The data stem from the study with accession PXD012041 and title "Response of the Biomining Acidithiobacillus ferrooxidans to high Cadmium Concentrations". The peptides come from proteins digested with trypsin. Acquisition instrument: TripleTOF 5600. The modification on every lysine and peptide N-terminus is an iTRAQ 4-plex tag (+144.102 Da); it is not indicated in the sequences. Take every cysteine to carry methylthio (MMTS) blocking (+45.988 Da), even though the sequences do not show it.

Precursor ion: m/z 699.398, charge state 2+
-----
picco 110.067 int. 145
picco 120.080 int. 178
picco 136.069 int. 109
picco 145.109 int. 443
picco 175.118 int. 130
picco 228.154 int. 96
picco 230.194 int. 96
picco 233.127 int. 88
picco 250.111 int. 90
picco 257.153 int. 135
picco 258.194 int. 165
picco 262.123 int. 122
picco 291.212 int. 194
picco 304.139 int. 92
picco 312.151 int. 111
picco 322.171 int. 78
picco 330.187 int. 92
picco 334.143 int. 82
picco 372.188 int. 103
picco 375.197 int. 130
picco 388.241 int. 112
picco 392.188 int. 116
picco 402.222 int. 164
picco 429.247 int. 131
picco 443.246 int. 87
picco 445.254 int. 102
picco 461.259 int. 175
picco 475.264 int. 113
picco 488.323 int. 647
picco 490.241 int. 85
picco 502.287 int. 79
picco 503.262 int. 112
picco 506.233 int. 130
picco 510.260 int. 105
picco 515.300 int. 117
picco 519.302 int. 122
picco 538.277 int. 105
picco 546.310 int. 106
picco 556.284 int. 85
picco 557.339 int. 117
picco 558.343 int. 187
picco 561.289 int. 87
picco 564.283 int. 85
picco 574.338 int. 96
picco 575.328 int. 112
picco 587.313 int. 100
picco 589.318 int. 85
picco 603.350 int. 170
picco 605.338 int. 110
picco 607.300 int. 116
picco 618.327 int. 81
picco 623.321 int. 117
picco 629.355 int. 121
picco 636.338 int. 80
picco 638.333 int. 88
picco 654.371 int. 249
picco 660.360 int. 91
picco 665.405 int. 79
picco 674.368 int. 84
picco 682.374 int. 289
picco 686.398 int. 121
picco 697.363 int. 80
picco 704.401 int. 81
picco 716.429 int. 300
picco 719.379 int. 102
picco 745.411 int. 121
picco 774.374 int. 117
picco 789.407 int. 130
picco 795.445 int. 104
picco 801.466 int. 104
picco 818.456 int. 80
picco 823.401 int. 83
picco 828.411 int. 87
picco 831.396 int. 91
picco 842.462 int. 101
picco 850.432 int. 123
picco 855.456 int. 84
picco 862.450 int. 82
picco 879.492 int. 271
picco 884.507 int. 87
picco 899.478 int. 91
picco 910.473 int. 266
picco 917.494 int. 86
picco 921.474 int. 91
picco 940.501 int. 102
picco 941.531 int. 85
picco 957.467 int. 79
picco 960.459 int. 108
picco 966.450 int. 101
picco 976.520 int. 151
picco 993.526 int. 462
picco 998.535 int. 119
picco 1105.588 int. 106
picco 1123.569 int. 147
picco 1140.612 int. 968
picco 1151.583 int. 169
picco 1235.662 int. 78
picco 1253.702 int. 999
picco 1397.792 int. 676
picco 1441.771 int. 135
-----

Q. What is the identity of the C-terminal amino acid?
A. R (arginine).

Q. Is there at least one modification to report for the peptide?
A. No, none.

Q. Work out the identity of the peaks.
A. 175.118 (y1 +R), 488.323 (y4 +TIV), 603.350 (y5 +D), 716.429 (y6 +I), 879.492 (y7 +Y), 993.526 (y8 +N), 1140.612 (y9 +F), 258.194 (b1 +L), 519.302 (b3 +FN), 682.374 (b4 +Y), 795.445 (b5 +I), 910.473 (b6 +D), 862.450 (y7-NH3), 976.520 (y8-NH3), 1123.569 (y9-NH3), 502.287 (b3-NH3), 230.194 (a1), 654.371 (a4), 1397.792 (p), 443.246 (internal-IDTI), 120.080 (Imm-F), 145.109 (cleaved tag)

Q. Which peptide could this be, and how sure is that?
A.
* LFNYIDTIVR - almost certain, 99%